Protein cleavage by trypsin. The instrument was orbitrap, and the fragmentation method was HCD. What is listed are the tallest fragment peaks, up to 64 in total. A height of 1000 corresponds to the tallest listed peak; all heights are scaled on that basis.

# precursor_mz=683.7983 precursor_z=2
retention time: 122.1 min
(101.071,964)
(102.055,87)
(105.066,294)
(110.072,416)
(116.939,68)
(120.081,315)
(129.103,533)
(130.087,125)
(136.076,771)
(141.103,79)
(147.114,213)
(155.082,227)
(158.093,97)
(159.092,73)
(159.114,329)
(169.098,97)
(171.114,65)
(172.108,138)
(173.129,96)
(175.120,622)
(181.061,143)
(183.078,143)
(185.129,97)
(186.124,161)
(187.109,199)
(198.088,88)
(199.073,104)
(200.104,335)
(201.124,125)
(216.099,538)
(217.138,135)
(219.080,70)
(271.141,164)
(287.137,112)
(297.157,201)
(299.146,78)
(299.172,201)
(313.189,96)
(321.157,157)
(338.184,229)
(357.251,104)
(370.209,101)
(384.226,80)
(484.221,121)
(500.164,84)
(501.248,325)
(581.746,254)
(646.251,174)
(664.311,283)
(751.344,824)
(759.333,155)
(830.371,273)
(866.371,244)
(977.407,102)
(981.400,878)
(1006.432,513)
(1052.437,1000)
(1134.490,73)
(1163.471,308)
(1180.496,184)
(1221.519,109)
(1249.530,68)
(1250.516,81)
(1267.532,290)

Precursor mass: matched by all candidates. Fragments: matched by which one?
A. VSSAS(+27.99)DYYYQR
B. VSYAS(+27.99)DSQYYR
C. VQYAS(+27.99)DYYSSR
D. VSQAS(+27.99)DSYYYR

D, namely VSQAS(+27.99)DSYYYR. b and y ions that find a matching peak: 4 for A, 6 for B, 2 for C and 11 for D.

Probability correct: 90%
Identified fragments: 1052.437 is y8, 101.071 is imm. Q, 981.400 is y7, 751.344 is y5, 136.076 is imm. Y, 175.120 is y1, 216.099 is int SQ, 200.104 is int QA, 159.114 is a2, 501.248 is y3, 1163.471 is y9-NH3, 1267.532 is y10, 664.311 is y4, 581.746 is y9-H2O 2+, 866.371 is y6, 338.184 is y2, 297.157 is b3-H2O, 187.109 is b2, 1180.496 is y9, 321.157 is y2-NH3, 172.108 is int QA-CO, 484.221 is y3-NH3, 287.137 is int SQA, 169.098 is b2-H2O, 158.093 is y1-NH3, 198.088 is int SQ-H2O